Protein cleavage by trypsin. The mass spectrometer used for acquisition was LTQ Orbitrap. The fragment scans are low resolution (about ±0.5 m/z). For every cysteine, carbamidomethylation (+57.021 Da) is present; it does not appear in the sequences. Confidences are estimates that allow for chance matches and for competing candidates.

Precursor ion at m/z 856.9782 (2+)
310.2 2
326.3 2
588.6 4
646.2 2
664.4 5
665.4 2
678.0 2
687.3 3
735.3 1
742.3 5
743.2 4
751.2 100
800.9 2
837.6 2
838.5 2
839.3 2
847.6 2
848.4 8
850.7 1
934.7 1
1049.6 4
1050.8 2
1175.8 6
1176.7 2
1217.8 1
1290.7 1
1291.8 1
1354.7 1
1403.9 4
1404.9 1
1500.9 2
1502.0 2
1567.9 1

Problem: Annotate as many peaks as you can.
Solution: {"y12^2+": 751.2, "precursor-H2O^2+": 848.4, "y9": 1175.8, "y5": 664.4, "y9^2+": 588.6, "b9": 1049.6, "y12": 1500.9, "y9 M+1": 1176.7, "y12 M+1": 1502.0, "b9 M+1": 1050.8, "y5 M+1": 665.4, "b11": 1217.8}

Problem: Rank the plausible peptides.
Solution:
#1 LVPIDLQNRPAWYK, 0.99

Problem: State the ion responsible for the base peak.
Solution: The signal at m/z 751.2 corresponds to y12^2+, namely the last 12 residues (PIDLQNRPAWYK), charge 2+.

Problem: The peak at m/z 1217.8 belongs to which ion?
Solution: The signal at m/z 1217.8 is annotated b11: the first 11 residues (LVPIDLQNRPA), charge 1+.

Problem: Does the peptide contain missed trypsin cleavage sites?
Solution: No.